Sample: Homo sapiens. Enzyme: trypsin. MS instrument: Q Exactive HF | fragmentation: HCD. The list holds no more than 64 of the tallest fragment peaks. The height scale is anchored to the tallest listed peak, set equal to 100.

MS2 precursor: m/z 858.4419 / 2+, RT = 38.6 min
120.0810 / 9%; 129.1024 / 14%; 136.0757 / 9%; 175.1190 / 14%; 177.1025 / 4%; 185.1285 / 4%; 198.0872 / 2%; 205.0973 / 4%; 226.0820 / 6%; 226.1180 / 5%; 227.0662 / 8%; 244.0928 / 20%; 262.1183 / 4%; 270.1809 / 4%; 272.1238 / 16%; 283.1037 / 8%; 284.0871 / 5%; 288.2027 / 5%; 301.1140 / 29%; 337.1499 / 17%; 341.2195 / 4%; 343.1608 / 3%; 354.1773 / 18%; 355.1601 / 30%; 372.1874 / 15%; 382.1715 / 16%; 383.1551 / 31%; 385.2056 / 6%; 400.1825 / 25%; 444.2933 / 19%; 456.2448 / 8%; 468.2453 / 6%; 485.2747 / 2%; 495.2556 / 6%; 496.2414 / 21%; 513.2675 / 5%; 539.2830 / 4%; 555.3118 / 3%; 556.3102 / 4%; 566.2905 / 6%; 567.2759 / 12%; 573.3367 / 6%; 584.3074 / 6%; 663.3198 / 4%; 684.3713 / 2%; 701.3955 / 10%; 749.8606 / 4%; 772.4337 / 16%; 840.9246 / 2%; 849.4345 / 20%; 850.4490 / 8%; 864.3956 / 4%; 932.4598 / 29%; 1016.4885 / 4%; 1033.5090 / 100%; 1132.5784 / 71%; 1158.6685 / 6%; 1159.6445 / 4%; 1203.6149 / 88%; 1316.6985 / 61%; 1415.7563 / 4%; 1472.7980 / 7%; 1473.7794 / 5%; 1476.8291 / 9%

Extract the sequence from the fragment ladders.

For the precursor at m/z 858.4419 in charge state 2+, the neutral mass is 1714.869 Da.

The y-ion series, read from the C-terminus, with a start of 19.018 (water plus a proton):
y1 175.1190: +156.1012 = R
y2 288.2027: +113.0837 = L/I
y ion 444.2933: +156.0906 = a gap (could be R, or G + V, in either order)
y ion 573.3367: +129.0434 = E
y ion 701.3955: +128.0588 = Q
y ion 772.4337: +71.0382 = A
y ion 932.4598: +160.0261 = C(+57.02)
y ion 1033.5090: +101.0492 = T
y ion 1132.5784: +99.0694 = V
y ion 1203.6149: +71.0365 = A
y ion 1316.6985: +113.0836 = L/I
y ion 1415.7563: +99.0578 = V
From the last y ion to the intact peptide (MH+): 300.12 = a gap (could be H + Y, or N + W, in either order)

The b series goes from the N-terminus, and its starting value is a proton (1.007):
b2 244.0928: +243.0855 = a gap (could be D + Q, or E + N, or G + W, in either order)
b3 301.1140: +57.0212 = G
b4 400.1825: +99.0685 = V
b5 513.2675: +113.0850 = L/I
b6 584.3074: +71.0399 = A

So far the sequence reads <243.0855>GVLAVTC[+57.0215]AQE<156.0906>LR, with masses in place of the unread parts. L stands for leucine or isoleucine, which have the same mass.

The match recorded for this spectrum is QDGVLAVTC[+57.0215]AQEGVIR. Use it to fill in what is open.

- QD: calculated 243.086, observed 243.0855
- GV: calculated 156.090, observed 156.0906
Calculated mass 1714.867 Da; observed 1714.869 Da.

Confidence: 99%
Peak labels: 175.12 y1 | 288.20 y2 | 444.29 y4 | 573.34 y5 | 701.40 y6 | 772.43 y7 | 932.46 y8 | 1033.51 y9 | 1132.58 y10 | 1203.61 y11 | 1316.70 y12 | 1415.76 y13 | 1472.80 y14 | 244.09 b2 | 301.11 b3 | 400.18 b4 | 513.27 b5 | 584.31 b6 | 556.31 y5-NH3 | 684.37 y6-NH3 | 1016.49 y9-NH3 | 226.08 b2-H2O | 227.07 b2-NH3 | 283.10 b3-H2O | 284.09 b3-NH3 | 382.17 b4-H2O | 383.16 b4-NH3 | 495.26 b5-H2O | 496.24 b5-NH3 | 566.29 b6-H2O | 567.28 b6-NH3 | 372.19 a4 | 485.27 a5 | 849.43 p-H2O 2+ | 185.13 LA internal | 270.18 GVL internal | 272.12 DGV internal | 341.22 GVLA internal | 385.21 DGVL internal